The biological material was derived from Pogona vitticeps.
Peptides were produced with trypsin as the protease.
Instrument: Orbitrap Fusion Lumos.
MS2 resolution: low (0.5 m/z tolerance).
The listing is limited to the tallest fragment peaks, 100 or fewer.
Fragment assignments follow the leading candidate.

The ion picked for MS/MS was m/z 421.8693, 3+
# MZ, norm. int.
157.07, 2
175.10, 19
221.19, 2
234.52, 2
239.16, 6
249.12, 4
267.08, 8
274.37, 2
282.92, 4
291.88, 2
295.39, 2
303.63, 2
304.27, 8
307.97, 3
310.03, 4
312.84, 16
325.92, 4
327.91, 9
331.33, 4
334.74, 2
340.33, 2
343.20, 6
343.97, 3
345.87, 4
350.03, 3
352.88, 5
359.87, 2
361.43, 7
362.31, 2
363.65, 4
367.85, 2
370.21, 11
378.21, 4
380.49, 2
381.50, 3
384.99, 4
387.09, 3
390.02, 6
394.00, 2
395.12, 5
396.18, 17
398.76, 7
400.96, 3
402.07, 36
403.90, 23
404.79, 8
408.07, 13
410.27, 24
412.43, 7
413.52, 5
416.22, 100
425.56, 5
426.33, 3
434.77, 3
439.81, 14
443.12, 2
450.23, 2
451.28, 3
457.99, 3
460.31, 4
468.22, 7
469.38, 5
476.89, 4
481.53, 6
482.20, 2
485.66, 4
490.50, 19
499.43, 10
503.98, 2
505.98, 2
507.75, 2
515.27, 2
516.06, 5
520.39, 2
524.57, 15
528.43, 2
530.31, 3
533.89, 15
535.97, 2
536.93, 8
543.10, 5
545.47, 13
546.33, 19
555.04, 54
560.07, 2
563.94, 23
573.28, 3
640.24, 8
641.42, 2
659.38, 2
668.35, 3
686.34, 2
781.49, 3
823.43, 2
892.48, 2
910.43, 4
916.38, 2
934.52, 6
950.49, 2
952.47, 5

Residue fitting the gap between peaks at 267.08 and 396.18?
gap=129.10; residue=glutamate (E); residue mass=129.04

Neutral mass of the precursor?
The m/z less the proton mass (1.00728), all multiplied by 3, is 1262.586 Da.

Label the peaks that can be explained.
175.10 [y1] | 249.12 [b2-H2O] | 267.08 [b2] | 312.84 [y4(2+)] | 370.21 [y5(2+)] | 396.18 [b3] | 416.22 [p-H2O(3+)] | 468.22 [y3] | 499.43 [y7(2+)] | 545.47 [b8(2+)] | 555.04 [y8-H2O(2+)] | 563.94 [y8(2+)] | 640.24 [b5] | 641.42 [b5 iso1]

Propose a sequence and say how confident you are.
HEEEDRHRR (0.99)

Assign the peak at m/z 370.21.
The peak at m/z 370.21 is the ion y5(2+), which here means the last 5 residues (DRHRR), charge 2+.

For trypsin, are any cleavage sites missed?
Missed sites: 2, after R6 and R8.